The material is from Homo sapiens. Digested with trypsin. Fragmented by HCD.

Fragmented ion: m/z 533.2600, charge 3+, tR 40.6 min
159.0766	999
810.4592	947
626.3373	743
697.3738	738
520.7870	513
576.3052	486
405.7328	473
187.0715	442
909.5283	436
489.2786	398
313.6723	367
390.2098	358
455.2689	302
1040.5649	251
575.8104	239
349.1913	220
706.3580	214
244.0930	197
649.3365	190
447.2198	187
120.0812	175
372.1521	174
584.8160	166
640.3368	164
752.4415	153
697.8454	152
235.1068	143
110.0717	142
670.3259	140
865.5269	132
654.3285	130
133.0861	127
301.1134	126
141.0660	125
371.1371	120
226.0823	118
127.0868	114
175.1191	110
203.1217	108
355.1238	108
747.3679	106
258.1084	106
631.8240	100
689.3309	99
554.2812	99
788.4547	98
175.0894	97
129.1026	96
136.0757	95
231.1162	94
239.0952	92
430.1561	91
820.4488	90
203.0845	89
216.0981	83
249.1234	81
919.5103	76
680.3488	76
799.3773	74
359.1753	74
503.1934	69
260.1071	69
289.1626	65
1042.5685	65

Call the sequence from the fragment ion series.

At charge 3+, a precursor m/z of 533.2600 gives a neutral mass of 1596.758 Da.

Stepping through the y ions from the C-terminus, beginning from water plus a proton (19.018):
y1 175.1191: +156.1013 = R
y2 289.1626: +114.0435 = N
y3 390.2098: +101.0472 = T
y4 489.2786: +99.0688 = V
y5 626.3373: +137.0587 = H
y6 697.3738: +71.0365 = A
y7 810.4592: +113.0854 = L/I
y8 909.5283: +99.0691 = V
y9 1040.5649: +131.0366 = M
Last y ion to whole peptide (MH+): 557.20 = a stretch that the mass alone does not identify

The b-ion series, read from the N-terminus, with a start of 1.007 (one proton):
b(n) 187.0715: +186.0642 = a gap (could be W, or A + D, or E + G, in either order)
b(n) 301.1134: +114.0419 = N
b(n) 430.1561: +129.0427 = E

Joining the ladders at b 430.1561 and y 1040.5649: 128.05 = Q

These steps get as far as <186.0642>NEQMVLAHVTNR, leaving the gaps open. Read L as L or I.

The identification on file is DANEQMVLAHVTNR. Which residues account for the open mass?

The gap of 186.0642 is DA, calculated 186.064.
The whole peptide comes to 1596.768 Da, against 1596.758 measured.

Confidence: fairly confident
Annotated peaks: 175.12 y1+ +R; 289.16 y2+ +N; 390.21 y3+ +T; 489.28 y4+ +V; 626.34 y5+ +H; 313.67 y5++; 697.37 y6+ +A; 349.19 y6++; 810.46 y7+ +L; 405.73 y7++; 909.53 y8+ +V; 455.27 y8++; 1040.56 y9+ +M; 520.79 y9++; 584.82 y10++ +Q; 649.34 y11++ +E; 706.36 y12++ +N; 187.07 b2+ +DA; 301.11 b3+ +N; 430.16 b4+ +E; 680.35 y6-NH3+; 575.81 y10-H2O++; 576.31 y10-NH3++; 640.34 y11-H2O++; 697.85 y12-NH3++; 159.08 a2+; 203.12 int. MV-CO; 216.10 int. TN; 226.08 int. NE-H2O; 231.12 int. MV; 244.09 int. NE; 258.11 int. EQ; 260.11 int. QM; 359.18 int. QMV; 372.15 int. NEQ; 503.19 int. NEQM; 110.07 Imm-H